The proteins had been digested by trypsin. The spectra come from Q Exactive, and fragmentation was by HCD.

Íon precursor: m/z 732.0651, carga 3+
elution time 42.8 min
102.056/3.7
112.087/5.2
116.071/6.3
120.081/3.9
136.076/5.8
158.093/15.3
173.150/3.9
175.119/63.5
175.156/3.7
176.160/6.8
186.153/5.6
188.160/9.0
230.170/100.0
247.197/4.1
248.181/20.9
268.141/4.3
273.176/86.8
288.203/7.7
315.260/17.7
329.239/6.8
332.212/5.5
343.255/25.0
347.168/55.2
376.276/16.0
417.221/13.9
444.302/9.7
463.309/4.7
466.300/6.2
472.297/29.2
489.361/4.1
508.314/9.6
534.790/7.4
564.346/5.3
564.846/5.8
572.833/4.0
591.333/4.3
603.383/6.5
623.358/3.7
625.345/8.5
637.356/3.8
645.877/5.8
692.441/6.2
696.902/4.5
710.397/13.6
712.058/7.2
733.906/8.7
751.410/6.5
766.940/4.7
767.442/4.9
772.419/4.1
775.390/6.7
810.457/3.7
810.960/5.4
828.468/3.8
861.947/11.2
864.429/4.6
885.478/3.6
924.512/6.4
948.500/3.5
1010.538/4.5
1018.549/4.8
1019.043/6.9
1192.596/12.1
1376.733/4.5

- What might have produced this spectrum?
  (+229.16)-LEPSNK(+229.16)YEISIDGDR
Confidence: 99%

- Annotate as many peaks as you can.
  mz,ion
230.170,intact tag
175.119,y1
347.168,y3
472.297,b2
343.255,b1
315.260,a1
158.093,y1-NH3
710.397,b8++
861.947,y13++
444.302,a2
775.390,y7
924.512,b12++
136.076,immonium Y
645.877,b7++
564.846,b6++ iso1
810.960,b10++ iso1
564.346,b6++
112.087,immonium R-NH3
767.442,b9++ iso1
766.940,b9++
1010.538,b14++
102.056,immonium E
810.457,b10++
948.500,int. PSNK(+229.16)YE

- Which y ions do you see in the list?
  y1, y3, y7 and y13.

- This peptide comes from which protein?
  Titin (Ttn, A2ASS6), residues 9585 to 9599.